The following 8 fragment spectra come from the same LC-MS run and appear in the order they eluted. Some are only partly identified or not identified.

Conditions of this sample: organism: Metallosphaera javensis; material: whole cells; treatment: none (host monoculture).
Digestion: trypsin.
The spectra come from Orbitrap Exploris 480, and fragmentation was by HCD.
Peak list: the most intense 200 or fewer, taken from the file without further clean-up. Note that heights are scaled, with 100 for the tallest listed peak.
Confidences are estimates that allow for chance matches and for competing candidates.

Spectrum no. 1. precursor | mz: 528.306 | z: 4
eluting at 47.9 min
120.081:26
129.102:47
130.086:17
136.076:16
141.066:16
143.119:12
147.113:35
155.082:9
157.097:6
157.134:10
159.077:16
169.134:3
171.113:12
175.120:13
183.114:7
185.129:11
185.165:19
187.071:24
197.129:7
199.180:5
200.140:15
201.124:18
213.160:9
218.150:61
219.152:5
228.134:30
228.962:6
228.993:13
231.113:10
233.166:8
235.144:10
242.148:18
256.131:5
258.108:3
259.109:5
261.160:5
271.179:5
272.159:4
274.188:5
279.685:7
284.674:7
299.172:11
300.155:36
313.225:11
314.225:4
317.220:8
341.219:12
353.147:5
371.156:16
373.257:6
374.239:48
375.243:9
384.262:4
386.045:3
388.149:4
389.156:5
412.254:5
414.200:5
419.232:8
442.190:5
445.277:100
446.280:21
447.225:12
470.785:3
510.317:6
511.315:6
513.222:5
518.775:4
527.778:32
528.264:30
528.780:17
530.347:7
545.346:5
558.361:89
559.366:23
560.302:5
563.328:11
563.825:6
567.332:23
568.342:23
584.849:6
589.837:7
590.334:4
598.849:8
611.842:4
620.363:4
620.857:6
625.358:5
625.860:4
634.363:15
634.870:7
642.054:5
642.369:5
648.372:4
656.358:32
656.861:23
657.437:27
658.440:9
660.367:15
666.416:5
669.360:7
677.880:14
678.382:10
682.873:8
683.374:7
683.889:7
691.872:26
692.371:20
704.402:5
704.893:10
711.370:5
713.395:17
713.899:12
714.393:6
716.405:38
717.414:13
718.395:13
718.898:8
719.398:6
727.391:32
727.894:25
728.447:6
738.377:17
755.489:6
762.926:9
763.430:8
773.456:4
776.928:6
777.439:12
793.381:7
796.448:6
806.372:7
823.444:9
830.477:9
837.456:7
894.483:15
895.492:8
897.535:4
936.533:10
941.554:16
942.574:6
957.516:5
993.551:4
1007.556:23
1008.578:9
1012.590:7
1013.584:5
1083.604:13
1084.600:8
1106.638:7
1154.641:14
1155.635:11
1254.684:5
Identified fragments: y1 +K at 147.11; y2 +A at 218.15; y3 +V at 317.22; y4 +G at 374.24; y5 +A at 445.28; y6 +L at 558.36; y6^2+ at 279.69; y7 +V at 657.44; y19^3+ at 642.05; b2 +AN(deam) at 187.07; b3 +L at 300.16; b4 +F at 447.23; b5 +I at 560.30; b6 +R at 716.41; b8 +PK at 941.55; b11^2+ +PGT at 598.85; b12^2+ +D at 656.36; b13^2+ +A at 691.87; b14^2+ +A at 727.39; b15^2+ +V at 776.93; y1-H2O at 129.10; y1-NH3 at 130.09; y2-H2O at 200.14; y2-NH3 at 201.12; b11-H2O^2+ at 589.84; b13-H2O^2+ at 682.87; b14-H2O^2+ at 718.40; a2 at 159.08; a3 at 272.16; a4 at 419.23; internal-AV-CO at 143.12; internal-PG at 155.08; internal-GV at 157.10; internal-LA-CO at 157.13; internal-AV at 171.11; internal-LA at 185.13; internal-VL-CO at 185.17; internal-VL at 213.16; internal-AGV at 228.13; internal-LF-CO at 233.17; internal-AAV at 242.15; internal-PGT at 256.13; internal-DAA at 258.11; internal-LF at 261.16; internal-AGVA at 299.17; internal-VLAG at 341.22; internal-PGTD at 371.16; internal-PGTDA at 442.19; internal-LFIR at 530.35; imm F at 120.08; y2 iso1 at 219.15; y4 iso1 at 375.24; y5 iso1 at 446.28; y6 iso1 at 559.37; b11-H2O^2+ iso1 at 590.33; b12^2+ iso1 at 656.86; y7 iso1 at 658.44; b13-H2O^2+ iso1 at 683.37; b13^2+ iso1 at 692.37; b6 iso1 at 717.41; b14-H2O^2+ iso1 at 718.90; b14-H2O^2+ iso2 at 719.40; b14^2+ iso1 at 727.89
Best hit: AN(deam)LFIRPKPGTDAAVLAGVAK
ID confidence: 0.98
Molecular formula: C96H160N26O27; Observed mass: 2109.195 Da

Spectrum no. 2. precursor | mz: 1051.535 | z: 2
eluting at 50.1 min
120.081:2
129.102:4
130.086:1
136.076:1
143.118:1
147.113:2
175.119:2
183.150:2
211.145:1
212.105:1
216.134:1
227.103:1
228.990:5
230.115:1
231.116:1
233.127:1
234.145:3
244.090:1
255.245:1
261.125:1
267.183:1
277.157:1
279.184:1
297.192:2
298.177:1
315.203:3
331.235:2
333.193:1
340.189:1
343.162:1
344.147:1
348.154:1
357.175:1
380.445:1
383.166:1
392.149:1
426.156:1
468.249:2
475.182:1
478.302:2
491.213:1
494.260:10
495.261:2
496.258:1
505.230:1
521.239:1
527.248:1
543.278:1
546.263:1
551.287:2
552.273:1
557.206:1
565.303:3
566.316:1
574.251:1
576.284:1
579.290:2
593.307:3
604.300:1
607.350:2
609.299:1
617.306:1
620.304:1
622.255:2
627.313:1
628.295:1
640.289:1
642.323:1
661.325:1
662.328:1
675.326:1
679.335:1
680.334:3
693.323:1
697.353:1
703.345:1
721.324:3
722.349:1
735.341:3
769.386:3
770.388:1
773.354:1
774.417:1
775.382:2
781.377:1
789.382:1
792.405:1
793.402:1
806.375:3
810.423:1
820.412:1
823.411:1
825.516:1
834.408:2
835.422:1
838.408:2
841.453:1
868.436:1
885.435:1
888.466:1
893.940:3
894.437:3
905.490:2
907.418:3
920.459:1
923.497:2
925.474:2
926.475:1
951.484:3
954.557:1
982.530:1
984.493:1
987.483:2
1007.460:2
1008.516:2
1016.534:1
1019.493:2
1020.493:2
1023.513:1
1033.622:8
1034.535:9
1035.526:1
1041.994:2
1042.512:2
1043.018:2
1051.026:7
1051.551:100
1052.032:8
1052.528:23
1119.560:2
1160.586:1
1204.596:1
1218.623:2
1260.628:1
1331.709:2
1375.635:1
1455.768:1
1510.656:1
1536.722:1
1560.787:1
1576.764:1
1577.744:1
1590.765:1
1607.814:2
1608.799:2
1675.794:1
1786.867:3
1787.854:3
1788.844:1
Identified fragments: y1 +K at 147.11; y2 +S at 234.15; y4 +PY at 494.26; y5 +A at 565.30; y7 +GF at 769.39; y9 +GV at 925.47; y12 +TSF at 1260.63; y17 at 1786.87; y17^2+ at 893.94; b2 +KS at 216.13; b3 +V at 315.20; b8 at 841.45; b12^2+ at 617.31; b16 at 1607.81; y1-H2O at 129.10; y1-NH3 at 130.09; y13-H2O^2+ at 679.34; y17-NH3^2+ at 885.44; b3-H2O at 297.19; b3-NH3 at 298.18; b16-NH3 at 1590.77; precursor-NH3^2+ at 1042.51; internal-PYS at 348.15; internal-PLSND at 527.25; internal-PLSNDT at 628.30; imm F at 120.08; imm Y at 136.08; y4 iso1 at 495.26; y7 iso1 at 770.39; y17^2+ iso1 at 894.44; y9 iso1 at 926.48; precursor-NH3^2+ iso1 at 1043.02
Best hit: KSVPLSNDTSFGVGFAPYSK isolated at M+1
ID confidence: 0.90
Molecular formula: C96H145N23O30; Observed mass: 2101.055 Da (M+1 peak)

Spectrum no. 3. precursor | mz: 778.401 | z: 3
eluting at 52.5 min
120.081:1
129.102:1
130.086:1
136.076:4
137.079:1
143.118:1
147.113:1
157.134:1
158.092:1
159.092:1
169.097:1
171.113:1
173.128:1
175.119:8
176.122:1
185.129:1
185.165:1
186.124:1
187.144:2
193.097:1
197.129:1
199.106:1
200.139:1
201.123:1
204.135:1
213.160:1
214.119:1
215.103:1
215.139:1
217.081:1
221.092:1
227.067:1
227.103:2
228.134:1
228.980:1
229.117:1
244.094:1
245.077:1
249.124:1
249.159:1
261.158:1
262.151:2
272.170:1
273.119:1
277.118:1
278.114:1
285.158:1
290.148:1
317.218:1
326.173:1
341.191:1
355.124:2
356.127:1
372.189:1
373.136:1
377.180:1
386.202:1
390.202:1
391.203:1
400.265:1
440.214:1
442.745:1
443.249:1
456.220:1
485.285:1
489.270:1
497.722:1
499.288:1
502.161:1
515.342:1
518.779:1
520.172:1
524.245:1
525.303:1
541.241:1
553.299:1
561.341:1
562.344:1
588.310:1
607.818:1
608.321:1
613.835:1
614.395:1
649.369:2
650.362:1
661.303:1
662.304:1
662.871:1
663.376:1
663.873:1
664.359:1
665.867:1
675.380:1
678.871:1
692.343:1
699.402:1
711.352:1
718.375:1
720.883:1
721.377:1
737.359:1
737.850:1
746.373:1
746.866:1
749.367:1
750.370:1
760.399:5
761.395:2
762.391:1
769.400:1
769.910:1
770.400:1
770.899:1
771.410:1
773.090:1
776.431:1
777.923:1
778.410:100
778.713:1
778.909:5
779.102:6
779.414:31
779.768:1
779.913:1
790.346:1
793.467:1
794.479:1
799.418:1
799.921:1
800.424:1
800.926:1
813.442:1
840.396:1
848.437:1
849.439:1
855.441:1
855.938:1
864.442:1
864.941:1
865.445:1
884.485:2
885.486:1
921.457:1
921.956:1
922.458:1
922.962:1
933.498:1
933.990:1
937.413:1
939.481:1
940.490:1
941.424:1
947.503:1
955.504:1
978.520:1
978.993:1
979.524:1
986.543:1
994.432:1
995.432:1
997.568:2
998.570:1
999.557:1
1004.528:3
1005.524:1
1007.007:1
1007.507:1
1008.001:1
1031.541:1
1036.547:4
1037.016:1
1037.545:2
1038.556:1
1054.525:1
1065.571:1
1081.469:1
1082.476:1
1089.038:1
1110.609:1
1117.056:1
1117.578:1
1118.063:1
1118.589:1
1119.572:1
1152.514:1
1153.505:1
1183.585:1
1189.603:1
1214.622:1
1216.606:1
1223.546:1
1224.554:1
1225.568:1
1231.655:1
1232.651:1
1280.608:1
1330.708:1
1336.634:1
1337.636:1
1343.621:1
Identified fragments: y1 +R at 175.12; y2 +S at 262.15; y3 +D at 377.18; y4 +F at 524.25; y5 +H at 661.30; y6 +E at 790.35; y7 +F at 937.41; y8 +G at 994.43; y8^2+ at 497.72; y9 +S at 1081.47; y9^2+ at 541.24; y10 +A at 1152.51; y11 +A at 1223.55; y12 +I at 1336.63; b2 +IT at 215.14; b6 at 699.40; b7 +N at 813.44; b8 +A at 884.49; b8^2+ at 442.75; b9 +I at 997.57; b9^2+ at 499.29; y1-NH3 at 158.09; b2-H2O at 197.13; b4-H2O at 440.21; a2 at 187.14; internal-VNA at 285.16; internal-NEK(me) at 386.20; imm F at 120.08; y1 iso1 at 176.12; b8^2+ iso1 at 443.25; y5 iso1 at 662.30; b8 iso1 at 885.49; y8 iso1 at 995.43; b9 iso1 at 998.57; y9 iso1 at 1082.48; y11 iso1 at 1224.55; y12 iso1 at 1337.64
Best hit: ITNEK(me)VNAIIAASGFEHFDSR
ID confidence: 0.75
Next best: ITNE(me)KVNAIIAASGFEHFDSR - 0.15
The peaks do not settle the modification site.
Observed mass: 2332.181 Da

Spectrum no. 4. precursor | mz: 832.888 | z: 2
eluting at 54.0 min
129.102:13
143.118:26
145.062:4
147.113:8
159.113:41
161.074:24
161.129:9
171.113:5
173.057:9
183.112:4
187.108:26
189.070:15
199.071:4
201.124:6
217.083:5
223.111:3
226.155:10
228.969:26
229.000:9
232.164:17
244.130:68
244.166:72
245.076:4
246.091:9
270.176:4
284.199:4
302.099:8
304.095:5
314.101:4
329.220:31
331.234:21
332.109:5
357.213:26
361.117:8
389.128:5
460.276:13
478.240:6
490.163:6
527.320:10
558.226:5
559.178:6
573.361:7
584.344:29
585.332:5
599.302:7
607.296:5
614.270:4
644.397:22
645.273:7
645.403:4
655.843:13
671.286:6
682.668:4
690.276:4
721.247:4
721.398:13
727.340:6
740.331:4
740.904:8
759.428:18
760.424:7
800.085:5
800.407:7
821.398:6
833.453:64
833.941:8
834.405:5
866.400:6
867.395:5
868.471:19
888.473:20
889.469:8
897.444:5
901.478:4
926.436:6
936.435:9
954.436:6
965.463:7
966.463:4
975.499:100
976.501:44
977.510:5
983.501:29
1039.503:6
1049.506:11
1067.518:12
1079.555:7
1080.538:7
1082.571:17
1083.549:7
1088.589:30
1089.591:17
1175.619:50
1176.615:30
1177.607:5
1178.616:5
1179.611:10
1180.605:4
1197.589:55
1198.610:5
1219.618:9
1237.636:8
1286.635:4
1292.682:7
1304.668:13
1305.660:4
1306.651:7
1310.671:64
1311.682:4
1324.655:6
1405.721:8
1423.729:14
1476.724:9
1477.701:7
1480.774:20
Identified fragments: no ion series assigned
Best hit: unassigned
Observed mass: 1663.761 Da

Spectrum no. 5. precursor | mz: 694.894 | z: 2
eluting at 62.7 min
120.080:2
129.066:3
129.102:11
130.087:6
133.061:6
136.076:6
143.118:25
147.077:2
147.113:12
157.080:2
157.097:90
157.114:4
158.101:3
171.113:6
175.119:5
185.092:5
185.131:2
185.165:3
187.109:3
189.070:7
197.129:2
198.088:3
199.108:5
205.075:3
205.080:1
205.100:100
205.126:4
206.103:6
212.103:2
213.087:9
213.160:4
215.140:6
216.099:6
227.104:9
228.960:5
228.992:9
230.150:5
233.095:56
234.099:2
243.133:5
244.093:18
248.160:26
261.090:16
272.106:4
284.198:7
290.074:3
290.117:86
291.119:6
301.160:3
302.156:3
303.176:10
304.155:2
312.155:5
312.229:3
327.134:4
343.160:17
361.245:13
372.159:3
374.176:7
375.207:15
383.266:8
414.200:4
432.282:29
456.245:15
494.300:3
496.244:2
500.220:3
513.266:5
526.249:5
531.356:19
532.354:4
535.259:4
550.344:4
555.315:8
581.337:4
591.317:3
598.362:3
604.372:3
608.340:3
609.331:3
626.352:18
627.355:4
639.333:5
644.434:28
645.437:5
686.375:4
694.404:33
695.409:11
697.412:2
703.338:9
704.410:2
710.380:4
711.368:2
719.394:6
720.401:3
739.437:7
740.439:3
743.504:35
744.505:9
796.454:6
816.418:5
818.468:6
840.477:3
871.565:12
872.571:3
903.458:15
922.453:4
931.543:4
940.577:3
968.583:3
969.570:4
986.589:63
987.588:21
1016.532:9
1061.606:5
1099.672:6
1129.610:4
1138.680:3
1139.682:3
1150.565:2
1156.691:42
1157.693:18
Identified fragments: y1 +K at 147.11; y2 +T at 248.16; y3 +I at 361.25; y4 +A at 432.28; y5 +V at 531.36; y6 +I at 644.43; y7 +V at 743.50; y8 +Q at 871.57; y9 +N(deam) at 986.59; y10 +L at 1099.67; y10^2+ at 550.34; y11 +G at 1156.69; b2 +TM at 233.10; b3 +G at 290.12; y1-H2O at 129.10; y1-NH3 at 130.09; y2-H2O at 230.15; y9-H2O at 968.58; y9-NH3 at 969.57; y11-H2O at 1138.68; b3-H2O at 272.11; b5-H2O at 500.22; a2 at 205.10; precursor-NH3^2+ at 686.38; internal-GL-CO at 143.12; internal-GL at 171.11; internal-VI-CO at 185.17; internal-MG at 189.07; internal-IT-H2O at 197.13; internal-VI at 213.16; internal-IT at 215.14; internal-N(deam)Q-CO at 216.10; internal-N(deam)Q at 244.09; internal-IVA at 284.20; internal-MGL at 302.16; internal-VIV at 312.23; internal-N(deam)QV at 343.16; internal-VIVA at 383.27; internal-GLN(deam)Q at 414.20; internal-LN(deam)QV at 456.25; a2 iso1 at 206.10; b2 iso1 at 234.10; b3 iso1 at 291.12; y6 iso1 at 645.44; y7 iso1 at 744.51; y8 iso1 at 872.57; y9 iso1 at 987.59; y11-H2O iso1 at 1139.68; y11 iso1 at 1157.69
Best hit: TMGLN(deam)QVIVAITK
ID confidence: 0.95
Molecular formula: C61H109N15O19S; Observed mass: 1387.773 Da

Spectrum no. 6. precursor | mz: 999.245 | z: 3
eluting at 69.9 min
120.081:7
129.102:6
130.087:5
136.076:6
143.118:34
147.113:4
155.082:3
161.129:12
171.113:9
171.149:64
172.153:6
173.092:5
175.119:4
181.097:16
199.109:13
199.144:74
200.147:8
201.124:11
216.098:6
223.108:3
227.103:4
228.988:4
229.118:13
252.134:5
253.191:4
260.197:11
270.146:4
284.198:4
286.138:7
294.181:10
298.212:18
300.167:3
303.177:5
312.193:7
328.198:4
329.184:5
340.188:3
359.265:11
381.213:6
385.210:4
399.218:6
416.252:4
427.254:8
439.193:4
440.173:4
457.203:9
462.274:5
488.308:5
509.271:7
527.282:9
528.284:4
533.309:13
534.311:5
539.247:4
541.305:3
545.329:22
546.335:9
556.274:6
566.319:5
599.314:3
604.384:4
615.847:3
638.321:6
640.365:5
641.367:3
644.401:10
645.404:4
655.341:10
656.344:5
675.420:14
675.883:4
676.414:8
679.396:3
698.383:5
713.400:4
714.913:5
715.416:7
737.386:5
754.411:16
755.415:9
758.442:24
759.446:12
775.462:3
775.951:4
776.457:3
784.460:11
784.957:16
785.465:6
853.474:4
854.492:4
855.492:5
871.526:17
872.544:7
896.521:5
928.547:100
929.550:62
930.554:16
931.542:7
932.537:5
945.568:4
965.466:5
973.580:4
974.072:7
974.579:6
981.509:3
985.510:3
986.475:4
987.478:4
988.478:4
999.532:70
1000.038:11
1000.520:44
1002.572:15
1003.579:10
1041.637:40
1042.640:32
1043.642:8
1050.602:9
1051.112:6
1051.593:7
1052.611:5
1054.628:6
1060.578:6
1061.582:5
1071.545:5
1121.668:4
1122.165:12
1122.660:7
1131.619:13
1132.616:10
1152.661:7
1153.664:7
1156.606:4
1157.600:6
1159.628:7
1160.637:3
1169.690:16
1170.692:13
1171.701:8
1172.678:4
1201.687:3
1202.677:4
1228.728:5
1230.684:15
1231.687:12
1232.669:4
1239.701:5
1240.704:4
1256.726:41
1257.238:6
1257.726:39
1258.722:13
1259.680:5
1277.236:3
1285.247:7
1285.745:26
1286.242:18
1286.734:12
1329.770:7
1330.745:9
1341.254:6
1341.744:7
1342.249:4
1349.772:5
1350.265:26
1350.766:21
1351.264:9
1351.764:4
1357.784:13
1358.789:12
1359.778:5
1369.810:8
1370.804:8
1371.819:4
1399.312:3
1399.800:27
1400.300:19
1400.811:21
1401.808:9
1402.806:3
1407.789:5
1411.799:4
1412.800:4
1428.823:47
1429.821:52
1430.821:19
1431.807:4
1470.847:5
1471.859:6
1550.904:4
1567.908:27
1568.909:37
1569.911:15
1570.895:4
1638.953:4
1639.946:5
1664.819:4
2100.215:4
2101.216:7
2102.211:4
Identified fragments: no ion series assigned
Best hit: unassigned
Observed mass: 2994.713 Da

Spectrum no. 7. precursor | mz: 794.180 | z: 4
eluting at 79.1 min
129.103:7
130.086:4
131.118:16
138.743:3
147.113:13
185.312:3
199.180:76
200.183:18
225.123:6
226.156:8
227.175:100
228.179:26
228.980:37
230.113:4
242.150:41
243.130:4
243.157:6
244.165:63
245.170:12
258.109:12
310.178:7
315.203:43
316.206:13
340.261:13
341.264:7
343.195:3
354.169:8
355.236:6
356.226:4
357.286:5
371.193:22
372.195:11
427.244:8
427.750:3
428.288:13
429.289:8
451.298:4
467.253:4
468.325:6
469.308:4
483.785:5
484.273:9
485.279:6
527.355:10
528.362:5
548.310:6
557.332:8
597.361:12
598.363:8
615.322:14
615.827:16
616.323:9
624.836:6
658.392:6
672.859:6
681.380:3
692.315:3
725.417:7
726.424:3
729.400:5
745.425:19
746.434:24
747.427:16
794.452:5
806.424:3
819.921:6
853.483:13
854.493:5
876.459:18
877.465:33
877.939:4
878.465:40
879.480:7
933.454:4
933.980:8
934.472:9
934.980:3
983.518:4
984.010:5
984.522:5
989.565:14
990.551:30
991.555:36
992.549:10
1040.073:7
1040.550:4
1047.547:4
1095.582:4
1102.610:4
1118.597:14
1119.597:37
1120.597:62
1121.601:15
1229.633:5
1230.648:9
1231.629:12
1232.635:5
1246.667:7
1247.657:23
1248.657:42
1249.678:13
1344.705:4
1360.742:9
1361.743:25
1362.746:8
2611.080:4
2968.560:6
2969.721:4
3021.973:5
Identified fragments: y1 +K at 147.11; y2 +Y at 310.18; y13^2+ at 819.92; y15^2+ +LD at 933.98; y16^2+ +V at 983.52; y17^2+ +I at 1040.07; b3 +TAK(me) at 315.20; b4 +I at 428.29; b5 +E at 557.33; b7 +PA at 725.42; b8 +Q at 853.48; b8^2+ at 427.24; b9^2+ +L at 483.79; b10^2+ +E at 548.31; y1-H2O at 129.10; y1-NH3 at 130.09; y10-H2O at 1247.66; y10-NH3 at 1248.66; y10-NH3^2+ at 624.84; y18-H2O^2+ at 1095.58; b3 iso1 at 316.21; b8^2+ iso1 at 427.75; b7 iso1 at 726.42; b8 iso1 at 854.49
Best hit: TAK(me)IEPAQLEIVLDMLEDELRDITIYK
ID confidence: 0.35
Observed mass: 3172.691 Da

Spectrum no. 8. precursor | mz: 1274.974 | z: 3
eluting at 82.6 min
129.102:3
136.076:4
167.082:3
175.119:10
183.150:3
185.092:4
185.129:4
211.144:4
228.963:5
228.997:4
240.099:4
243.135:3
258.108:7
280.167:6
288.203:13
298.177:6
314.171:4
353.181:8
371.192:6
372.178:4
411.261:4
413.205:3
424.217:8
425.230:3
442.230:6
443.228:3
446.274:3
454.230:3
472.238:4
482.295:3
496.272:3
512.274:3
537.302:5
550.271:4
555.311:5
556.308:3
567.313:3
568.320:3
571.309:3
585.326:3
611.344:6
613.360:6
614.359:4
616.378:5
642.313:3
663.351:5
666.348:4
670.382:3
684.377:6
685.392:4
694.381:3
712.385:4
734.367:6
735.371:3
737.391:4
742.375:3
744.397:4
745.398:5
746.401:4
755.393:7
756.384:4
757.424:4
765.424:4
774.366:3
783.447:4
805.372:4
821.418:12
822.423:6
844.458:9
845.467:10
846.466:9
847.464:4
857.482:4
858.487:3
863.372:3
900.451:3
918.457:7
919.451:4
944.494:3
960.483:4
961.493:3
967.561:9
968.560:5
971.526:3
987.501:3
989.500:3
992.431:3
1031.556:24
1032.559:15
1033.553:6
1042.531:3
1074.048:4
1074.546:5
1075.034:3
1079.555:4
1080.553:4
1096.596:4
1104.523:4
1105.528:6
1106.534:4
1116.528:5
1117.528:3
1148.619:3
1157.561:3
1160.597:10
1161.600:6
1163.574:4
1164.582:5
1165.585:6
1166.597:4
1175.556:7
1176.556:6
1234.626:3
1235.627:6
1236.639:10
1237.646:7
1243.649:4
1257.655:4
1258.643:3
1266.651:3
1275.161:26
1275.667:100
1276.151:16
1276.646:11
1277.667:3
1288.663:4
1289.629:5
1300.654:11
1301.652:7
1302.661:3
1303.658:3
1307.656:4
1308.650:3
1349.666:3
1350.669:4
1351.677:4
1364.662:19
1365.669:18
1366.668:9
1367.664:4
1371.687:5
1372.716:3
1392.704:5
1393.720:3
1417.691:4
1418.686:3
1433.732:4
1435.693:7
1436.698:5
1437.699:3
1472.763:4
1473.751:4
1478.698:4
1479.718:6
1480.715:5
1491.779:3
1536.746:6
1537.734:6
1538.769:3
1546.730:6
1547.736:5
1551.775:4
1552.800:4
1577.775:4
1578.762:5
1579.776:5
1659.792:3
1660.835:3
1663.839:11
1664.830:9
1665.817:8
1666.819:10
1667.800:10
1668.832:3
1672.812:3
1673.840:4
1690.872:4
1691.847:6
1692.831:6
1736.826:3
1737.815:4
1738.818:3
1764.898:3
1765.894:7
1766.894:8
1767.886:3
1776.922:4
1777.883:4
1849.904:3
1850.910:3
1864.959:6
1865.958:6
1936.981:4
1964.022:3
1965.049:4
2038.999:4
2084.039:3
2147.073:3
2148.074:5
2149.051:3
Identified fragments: y1 +R at 175.12; y2 +L at 288.20; y4 +M(ox)D at 550.27; y5 +L at 663.35; b2 +EQ at 258.11; b3 +L at 371.19; b4 +A at 442.23; b5 +I at 555.31; b7 +EA at 755.39; b8 +Y at 918.46; b9 +A at 989.50; b10 +D at 1104.52; b11 +A at 1175.56; b13 +LE at 1417.69; b14 +E at 1546.73; b15 +I at 1659.79; y11-CH4SO at 1257.66; b2-H2O at 240.10; b3-H2O at 353.18; b4-H2O at 424.22; b5-H2O at 537.30; b6-H2O at 666.35; b7-H2O at 737.39; b8-H2O at 900.45; b11-H2O at 1157.56; a9 at 961.49; internal-IPS-H2O at 280.17; internal-IPS at 298.18; internal-AIE at 314.17; internal-LEE at 372.18; internal-IPSI at 411.26; internal-PSILA at 482.30; internal-PSILAE at 611.34; imm Y at 136.08; b10 iso1 at 1105.53; b10 iso2 at 1106.53; b11 iso1 at 1176.56; b13 iso1 at 1418.69; b14 iso1 at 1547.74
Best hit: EQLAIEAYADALEEIPSILAETAGMEPISTLM(ox)DLR isolated at M+3
ID confidence: 0.90
Molecular formula: C166H271N39O59S2; Observed mass: 3821.900 Da (M+3 peak)